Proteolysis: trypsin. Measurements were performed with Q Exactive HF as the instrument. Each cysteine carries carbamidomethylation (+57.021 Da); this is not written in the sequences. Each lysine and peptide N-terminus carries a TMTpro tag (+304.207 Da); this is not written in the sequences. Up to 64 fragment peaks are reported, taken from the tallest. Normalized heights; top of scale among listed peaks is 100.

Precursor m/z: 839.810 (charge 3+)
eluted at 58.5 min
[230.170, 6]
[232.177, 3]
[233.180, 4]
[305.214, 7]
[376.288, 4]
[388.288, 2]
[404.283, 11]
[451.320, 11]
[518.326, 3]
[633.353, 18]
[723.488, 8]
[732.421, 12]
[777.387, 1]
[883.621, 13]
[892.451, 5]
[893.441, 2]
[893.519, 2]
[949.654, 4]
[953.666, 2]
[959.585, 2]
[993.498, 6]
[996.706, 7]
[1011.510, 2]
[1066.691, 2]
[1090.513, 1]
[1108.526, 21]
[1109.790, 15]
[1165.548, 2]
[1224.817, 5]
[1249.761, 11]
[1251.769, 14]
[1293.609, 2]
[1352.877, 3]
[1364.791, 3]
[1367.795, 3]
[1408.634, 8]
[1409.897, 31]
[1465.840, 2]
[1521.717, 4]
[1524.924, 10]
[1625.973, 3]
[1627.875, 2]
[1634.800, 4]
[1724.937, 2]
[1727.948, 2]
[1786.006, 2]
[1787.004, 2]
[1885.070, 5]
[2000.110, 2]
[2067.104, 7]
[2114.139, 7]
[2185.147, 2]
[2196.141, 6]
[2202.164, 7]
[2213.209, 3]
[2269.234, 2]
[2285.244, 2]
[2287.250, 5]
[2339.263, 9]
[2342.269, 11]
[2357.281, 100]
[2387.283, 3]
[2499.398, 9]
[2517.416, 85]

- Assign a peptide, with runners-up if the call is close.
  1. VNDVCTN(deam)GQDLIKK, near certain

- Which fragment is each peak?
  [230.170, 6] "unknown"
[232.177, 3] "unknown"
[233.180, 4] "unknown"
[305.214, 7] "cleaved tag"
[376.288, 4] "a1"
[388.288, 2] "unknown"
[404.283, 11] "b1"
[451.320, 11] "y1"
[518.326, 3] "b2"
[633.353, 18] "b3"
[723.488, 8] "unknown"
[732.421, 12] "b4"
[777.387, 1] "unknown"
[883.621, 13] "y2"
[892.451, 5] "b5"
[893.441, 2] "unknown"
[893.519, 2] "unknown"
[949.654, 4] "unknown"
[953.666, 2] "unknown"
[959.585, 2] "unknown"
[993.498, 6] "b6"
[996.706, 7] "y3"
[1011.510, 2] "unknown"
[1066.691, 2] "unknown"
[1090.513, 1] "b7-18"
[1108.526, 21] "b7"
[1109.790, 15] "y4"
[1165.548, 2] "b8"
[1224.817, 5] "y5"
[1249.761, 11] "unknown"
[1251.769, 14] "unknown"
[1293.609, 2] "b9"
[1352.877, 3] "y6"
[1364.791, 3] "unknown"
[1367.795, 3] "unknown"
[1408.634, 8] "b10"
[1409.897, 31] "y7"
[1465.840, 2] "unknown"
[1521.717, 4] "b11"
[1524.924, 10] "y8"
[1625.973, 3] "y9"
[1627.875, 2] "unknown"
[1634.800, 4] "b12"
[1724.937, 2] "unknown"
[1727.948, 2] "unknown"
[1786.006, 2] "y10"
[1787.004, 2] "y10 13C"
[1885.070, 5] "y11"
[2000.110, 2] "y12"
[2067.104, 7] "b13"
[2114.139, 7] "y13"
[2185.147, 2] "unknown"
[2196.141, 6] "unknown"
[2202.164, 7] "unknown"
[2213.209, 3] "unknown"
[2269.234, 2] "unknown"
[2285.244, 2] "unknown"
[2287.250, 5] "unknown"
[2339.263, 9] "unknown"
[2342.269, 11] "unknown"
[2357.281, 100] "unknown"
[2387.283, 3] "unknown"
[2499.398, 9] "unknown"
[2517.416, 85] "precursor"